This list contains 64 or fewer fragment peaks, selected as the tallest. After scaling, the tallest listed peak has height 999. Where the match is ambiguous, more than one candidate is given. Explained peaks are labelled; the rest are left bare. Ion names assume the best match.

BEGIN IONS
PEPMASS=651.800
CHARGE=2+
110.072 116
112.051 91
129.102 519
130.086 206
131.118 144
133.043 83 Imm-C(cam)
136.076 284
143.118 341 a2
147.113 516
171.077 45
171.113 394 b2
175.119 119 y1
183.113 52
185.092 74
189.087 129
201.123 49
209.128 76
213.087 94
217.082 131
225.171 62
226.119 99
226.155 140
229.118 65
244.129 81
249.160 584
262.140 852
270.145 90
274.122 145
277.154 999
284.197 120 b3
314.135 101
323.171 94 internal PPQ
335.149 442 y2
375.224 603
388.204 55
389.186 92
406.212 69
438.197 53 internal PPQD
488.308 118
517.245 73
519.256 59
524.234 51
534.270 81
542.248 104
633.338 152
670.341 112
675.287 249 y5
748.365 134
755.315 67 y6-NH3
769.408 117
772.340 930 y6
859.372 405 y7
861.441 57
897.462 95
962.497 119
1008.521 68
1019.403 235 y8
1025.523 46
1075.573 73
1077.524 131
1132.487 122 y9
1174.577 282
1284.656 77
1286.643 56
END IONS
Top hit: AVLC(cam)SPPQDC(cam)R
Posterior probability: 99%
Mods: carbamidomethylation on C4 and carbamidomethylation on C10 | Chemical formula: C52H87N17O18S2 | Bond coverage: 7 of 10 | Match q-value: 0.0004 | Precursor neutral mass: 1301.585 Da

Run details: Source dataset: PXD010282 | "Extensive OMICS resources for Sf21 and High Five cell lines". Species in the dataset: Spodoptera frugiperda and Trichoplusia ni. The sample: strain: Sf21; material: cells; extract: tryptic peptides, high pH reversed-phase prefractionated; method: MaxQuant Andromeda peak list, HCD FTMS. Proteins were digested with trypsin. The software merged each recognised isotope cluster into one peak at charge 1.